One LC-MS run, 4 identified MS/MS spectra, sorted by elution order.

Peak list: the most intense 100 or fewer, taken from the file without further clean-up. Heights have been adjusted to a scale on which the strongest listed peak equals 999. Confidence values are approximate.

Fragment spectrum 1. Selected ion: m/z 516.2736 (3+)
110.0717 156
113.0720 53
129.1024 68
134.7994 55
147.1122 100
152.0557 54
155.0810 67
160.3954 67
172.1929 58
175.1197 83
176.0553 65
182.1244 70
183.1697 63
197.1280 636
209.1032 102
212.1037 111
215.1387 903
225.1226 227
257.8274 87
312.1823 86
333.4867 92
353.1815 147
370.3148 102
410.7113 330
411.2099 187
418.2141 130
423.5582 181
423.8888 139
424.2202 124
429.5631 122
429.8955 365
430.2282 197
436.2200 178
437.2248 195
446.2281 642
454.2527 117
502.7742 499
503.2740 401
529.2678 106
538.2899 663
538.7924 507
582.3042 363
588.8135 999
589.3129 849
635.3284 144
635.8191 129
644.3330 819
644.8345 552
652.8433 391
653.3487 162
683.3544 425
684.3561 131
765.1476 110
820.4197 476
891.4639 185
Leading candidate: ELQTALAHTQHAAR - 99%
Intensity explained: 74%
Neutral mass: 1545.799 Da
Assignments: 110.0717 is imm(H), 175.1197 is y1, 209.1032 is int. AH, 215.1387 is a2, 225.1226 is b2-H2O, 353.1815 is b3-H2O, 410.7113 is y7^2+, 411.2099 is y7^2+ M+1, 437.2248 is y4-NH3, 446.2281 is y8^2+, 454.2527 is y4, 502.7742 is y9^2+, 503.2740 is y9^2+ M+1, 538.2899 is y10^2+, 538.7924 is y10^2+ M+1, 582.3042 is y5, 588.8135 is y11^2+, 589.3129 is y11^2+ M+1, 644.3330 is y12-NH3^2+, 644.8345 is y12-NH3^2+ M+1, 652.8433 is y12^2+, 653.3487 is y12^2+ M+1, 683.3544 is y6, 684.3561 is y6 M+1, 820.4197 is y7, 891.4639 is y8

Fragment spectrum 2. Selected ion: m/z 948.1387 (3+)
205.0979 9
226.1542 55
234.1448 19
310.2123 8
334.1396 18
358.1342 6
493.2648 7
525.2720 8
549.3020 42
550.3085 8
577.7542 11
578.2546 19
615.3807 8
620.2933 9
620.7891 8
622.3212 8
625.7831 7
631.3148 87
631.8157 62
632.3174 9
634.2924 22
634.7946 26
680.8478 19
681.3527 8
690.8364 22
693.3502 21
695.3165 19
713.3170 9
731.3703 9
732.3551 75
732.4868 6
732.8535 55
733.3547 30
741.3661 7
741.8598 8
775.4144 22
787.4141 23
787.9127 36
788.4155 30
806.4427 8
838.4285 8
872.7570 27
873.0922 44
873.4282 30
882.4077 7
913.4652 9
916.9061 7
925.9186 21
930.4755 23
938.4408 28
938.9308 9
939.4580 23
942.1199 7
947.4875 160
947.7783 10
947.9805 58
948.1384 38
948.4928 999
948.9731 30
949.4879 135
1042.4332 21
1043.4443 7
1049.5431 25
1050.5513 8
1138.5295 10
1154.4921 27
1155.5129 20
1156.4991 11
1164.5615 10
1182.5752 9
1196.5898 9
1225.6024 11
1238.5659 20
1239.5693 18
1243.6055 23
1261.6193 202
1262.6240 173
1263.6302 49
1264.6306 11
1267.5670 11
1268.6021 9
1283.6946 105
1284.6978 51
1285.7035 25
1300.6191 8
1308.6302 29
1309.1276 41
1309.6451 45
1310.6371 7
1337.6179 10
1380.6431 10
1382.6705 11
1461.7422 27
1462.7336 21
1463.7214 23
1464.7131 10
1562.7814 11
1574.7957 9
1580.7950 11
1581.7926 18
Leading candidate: PKPENQDESELLTVPDGWKEPAFSK via the M+1 peak - 90%
Intensity explained: 42%
Neutral mass: 2841.394 Da (M+1 peak)
Assignments: 226.1542 is b2, 234.1448 is y2, 358.1342 is int. NQD, 525.2720 is y9^2+, 549.3020 is y5, 550.3085 is y5 M+1, 577.7542 is b10^2+, 578.2546 is b10^2+ M+1, 625.7831 is b11-NH3^2+, 631.3148 is y11^2+, 631.8157 is y11^2+ M+1, 632.3174 is y11^2+ M+2, 634.2924 is b11^2+, 634.7946 is b11^2+ M+1, 680.8478 is y12^2+, 681.3527 is y12^2+ M+1, 690.8364 is b12^2+, 731.3703 is y13^2+, 732.3551 is b13-H2O^2+, 732.8535 is b13-H2O^2+ M+1, 733.3547 is b13-H2O^2+ M+2, 741.3661 is b13^2+, 787.9127 is y14^2+, 788.4155 is y14^2+ M+1, 806.4427 is y7, 872.7570 is y23^3+, 873.0922 is y23^3+ M+1, 873.4282 is y23^3+ M+2, 942.1199 is precursor-NH3^3+, 1049.5431 is y9, 1050.5513 is y9 M+1, 1138.5295 is b20-NH3^2+, 1154.4921 is b10, 1164.5615 is y10, 1243.6055 is y11-H2O, 1261.6193 is y11, 1262.6240 is y11 M+1, 1263.6302 is y11 M+2, 1264.6306 is y11 M+3, 1267.5670 is b11, 1308.6302 is y23^2+, 1309.1276 is y23^2+ M+1, 1380.6431 is b12, 1461.7422 is y13, 1462.7336 is y13 M+1, 1463.7214 is b13-H2O, 1464.7131 is b13-H2O M+1, 1562.7814 is b14-H2O, 1574.7957 is y14, 1580.7950 is b14, 1581.7926 is b14 M+1

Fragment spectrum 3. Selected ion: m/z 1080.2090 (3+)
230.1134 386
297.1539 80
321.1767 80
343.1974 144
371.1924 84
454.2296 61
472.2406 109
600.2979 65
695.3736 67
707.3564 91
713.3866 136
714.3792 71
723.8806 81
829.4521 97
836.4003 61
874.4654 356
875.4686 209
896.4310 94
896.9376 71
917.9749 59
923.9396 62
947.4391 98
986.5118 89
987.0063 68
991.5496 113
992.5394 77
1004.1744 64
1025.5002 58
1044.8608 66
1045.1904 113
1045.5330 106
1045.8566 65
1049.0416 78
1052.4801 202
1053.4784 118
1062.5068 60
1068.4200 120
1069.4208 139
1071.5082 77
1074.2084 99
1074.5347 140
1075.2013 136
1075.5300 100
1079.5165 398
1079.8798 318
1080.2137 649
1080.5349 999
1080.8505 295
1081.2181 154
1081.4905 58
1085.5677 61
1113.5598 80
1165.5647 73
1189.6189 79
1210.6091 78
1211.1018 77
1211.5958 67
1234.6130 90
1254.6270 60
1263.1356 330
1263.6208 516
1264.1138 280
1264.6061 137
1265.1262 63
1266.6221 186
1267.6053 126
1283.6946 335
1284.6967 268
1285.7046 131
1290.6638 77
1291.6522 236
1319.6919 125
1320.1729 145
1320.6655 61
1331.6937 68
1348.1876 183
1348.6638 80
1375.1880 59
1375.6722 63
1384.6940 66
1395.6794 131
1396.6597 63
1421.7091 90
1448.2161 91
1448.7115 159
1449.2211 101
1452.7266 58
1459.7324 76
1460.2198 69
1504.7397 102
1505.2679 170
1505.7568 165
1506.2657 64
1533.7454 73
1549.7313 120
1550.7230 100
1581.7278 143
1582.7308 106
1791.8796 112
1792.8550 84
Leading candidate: TQLEQLPEHIKEPIWETLSEEKEESKS via the M+1 peak - 90%
Intensity explained: 37%
Neutral mass: 3237.605 Da (M+1 peak)
Assignments: 230.1134 is b2, 321.1767 is y3, 343.1974 is b3, 371.1924 is int. QLE, 454.2296 is b4-H2O, 472.2406 is b4, 600.2979 is b5, 695.3736 is b6-H2O, 707.3564 is y6, 713.3866 is b6, 723.8806 is b12^2+, 836.4003 is y7, 896.4310 is y15^2+, 896.9376 is y15^2+ M+1, 947.4391 is y8-H2O, 986.5118 is b16^2+, 987.0063 is b16^2+ M+1, 1052.4801 is y9, 1053.4784 is y9 M+1, 1074.2084 is precursor-NH3^3+, 1074.5347 is precursor-NH3^3+ M+1, 1079.8798 is precursor^3+, 1080.2137 is precursor^3+ M+1, 1165.5647 is y10, 1189.6189 is b10, 1254.6270 is y21-NH3^2+, 1263.1356 is y21^2+, 1266.6221 is y11, 1319.6919 is y22^2+, 1375.1880 is y23-NH3^2+, 1448.2161 is y24^2+, 1448.7115 is y24^2+ M+1, 1449.2211 is y24^2+ M+2, 1504.7397 is y25^2+, 1581.7278 is y13, 1582.7308 is y13 M+1, 1791.8796 is y15

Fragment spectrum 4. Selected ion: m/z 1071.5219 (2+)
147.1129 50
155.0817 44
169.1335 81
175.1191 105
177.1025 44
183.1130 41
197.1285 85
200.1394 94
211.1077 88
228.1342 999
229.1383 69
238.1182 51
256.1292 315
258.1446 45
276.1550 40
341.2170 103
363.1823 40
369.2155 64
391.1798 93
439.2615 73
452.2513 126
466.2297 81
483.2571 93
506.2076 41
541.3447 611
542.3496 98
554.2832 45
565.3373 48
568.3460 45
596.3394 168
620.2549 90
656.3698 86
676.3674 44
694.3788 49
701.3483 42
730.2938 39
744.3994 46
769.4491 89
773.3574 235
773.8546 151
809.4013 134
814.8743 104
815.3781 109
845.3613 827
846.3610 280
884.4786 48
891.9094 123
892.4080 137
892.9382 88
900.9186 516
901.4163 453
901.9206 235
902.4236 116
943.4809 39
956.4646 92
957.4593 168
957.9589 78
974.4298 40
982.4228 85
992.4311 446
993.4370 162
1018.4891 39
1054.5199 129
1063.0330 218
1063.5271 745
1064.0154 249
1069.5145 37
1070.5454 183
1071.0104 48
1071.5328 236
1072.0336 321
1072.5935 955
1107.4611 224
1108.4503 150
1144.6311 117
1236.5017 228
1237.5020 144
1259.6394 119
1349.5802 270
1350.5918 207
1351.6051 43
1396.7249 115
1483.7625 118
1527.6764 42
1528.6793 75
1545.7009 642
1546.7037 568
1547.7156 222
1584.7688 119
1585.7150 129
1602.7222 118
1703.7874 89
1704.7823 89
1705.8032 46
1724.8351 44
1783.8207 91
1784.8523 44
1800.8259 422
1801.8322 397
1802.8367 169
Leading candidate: LNIPGTPVLEDFPQNDDEK via the M+1 peak - 90%
Intensity explained: 63%
Neutral mass: 2141.029 Da (M+1 peak)
Assignments: 147.1129 is y1, 155.0817 is int. PG, 169.1335 is int. PV-CO, 197.1285 is int. PV, 200.1394 is a2, 211.1077 is b2-NH3, 228.1342 is b2, 229.1383 is b2 M+1, 238.1182 is int. PGT-H2O, 256.1292 is int. PGT, 258.1446 is y2-H2O, 276.1550 is y2, 341.2170 is b3, 369.2155 is int. IPGT, 391.1798 is y3, 452.2513 is int. PGTPV, 506.2076 is y4, 554.2832 is int. PVLED, 565.3373 is int. PGTPVL, 568.3460 is a6, 596.3394 is b6, 620.2549 is y5, 676.3674 is b7-NH3, 701.3483 is int. PVLEDF, 730.2938 is y6-H2O, 773.3574 is y13^2+, 773.8546 is y13^2+ M+1, 814.8743 is y14-H2O^2+, 815.3781 is y14-H2O^2+ M+1, 845.3613 is y7, 846.3610 is y7 M+1, 891.9094 is y16-H2O^2+, 892.4080 is y16-H2O^2+ M+1, 900.9186 is y16^2+, 901.4163 is y16^2+ M+1, 901.9206 is y16^2+ M+2, 902.4236 is y16^2+ M+3, 957.4593 is y17^2+, 957.9589 is y17^2+ M+1, 974.4298 is y8-H2O, 992.4311 is y8, 993.4370 is y8 M+1, 1107.4611 is y9, 1236.5017 is y10, 1237.5020 is y10 M+1, 1349.5802 is y11, 1350.5918 is y11 M+1, 1351.6051 is y11 M+2, 1528.6793 is y13-NH3, 1545.7009 is y13, 1546.7037 is y13 M+1, 1547.7156 is y13 M+2, 1703.7874 is y15, 1704.7823 is y15 M+1, 1800.8259 is y16, 1801.8322 is y16 M+1, 1802.8367 is y16 M+2

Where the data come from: Sample source (organism): Homo sapiens. Sample details: run type: fraction series; strain: Hep3B; material: cells; health: hepatocellular carcinoma; method: Q Exactive, data-dependent LC-MS/MS; fraction: fraction 4. The method of fragmentation was HCD.